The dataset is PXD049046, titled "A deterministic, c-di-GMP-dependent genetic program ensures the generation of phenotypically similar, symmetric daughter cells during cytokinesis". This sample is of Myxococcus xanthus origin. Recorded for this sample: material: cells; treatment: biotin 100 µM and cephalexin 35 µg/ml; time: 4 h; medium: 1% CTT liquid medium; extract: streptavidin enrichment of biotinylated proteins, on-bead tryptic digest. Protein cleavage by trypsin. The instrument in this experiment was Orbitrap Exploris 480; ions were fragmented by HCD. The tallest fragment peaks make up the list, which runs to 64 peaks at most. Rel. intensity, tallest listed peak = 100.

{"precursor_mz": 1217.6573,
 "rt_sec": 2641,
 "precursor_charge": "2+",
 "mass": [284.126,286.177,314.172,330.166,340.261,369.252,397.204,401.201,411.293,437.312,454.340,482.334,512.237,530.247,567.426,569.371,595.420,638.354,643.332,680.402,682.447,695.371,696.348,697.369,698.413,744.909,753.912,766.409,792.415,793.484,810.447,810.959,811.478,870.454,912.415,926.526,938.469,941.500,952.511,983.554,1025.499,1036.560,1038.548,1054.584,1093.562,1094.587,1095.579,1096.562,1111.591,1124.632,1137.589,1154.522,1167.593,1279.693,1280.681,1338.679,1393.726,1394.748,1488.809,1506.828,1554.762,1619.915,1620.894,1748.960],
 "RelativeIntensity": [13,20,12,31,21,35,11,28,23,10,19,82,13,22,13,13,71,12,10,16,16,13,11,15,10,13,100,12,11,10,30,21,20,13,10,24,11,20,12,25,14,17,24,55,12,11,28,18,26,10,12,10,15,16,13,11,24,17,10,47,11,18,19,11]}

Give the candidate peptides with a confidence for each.
1. LLLAALSEDGAGPANLLEATLDVPA, 0.99

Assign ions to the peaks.
m/z 482.334: b5
m/z 595.420: b6
m/z 1054.584: b11
m/z 1506.828: b16
m/z 369.252: internal LLAA
m/z 330.166: internal LSE
m/z 401.201: y4
m/z 1111.591: b12
m/z 983.554: b10
m/z 926.526: b9
m/z 1393.726: b15
m/z 411.293: b4
m/z 340.261: b3
m/z 286.177: y3
m/z 811.478: b8
m/z 454.340: a5
m/z 1619.915: b17
m/z 1036.560: b11-H2O
m/z 682.447: b7
m/z 1279.693: b14
m/z 567.426: a6
m/z 314.172: internal LEA
m/z 638.354: internal PANLLE
m/z 1748.960: b18
m/z 1488.809: b16-H2O
m/z 793.484: b8-H2O

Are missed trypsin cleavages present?
Zero.

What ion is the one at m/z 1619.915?
m/z 1619.915 is due to b17, that is, the first 17 residues (LLLAALSEDGAGPANLL), charge 1+.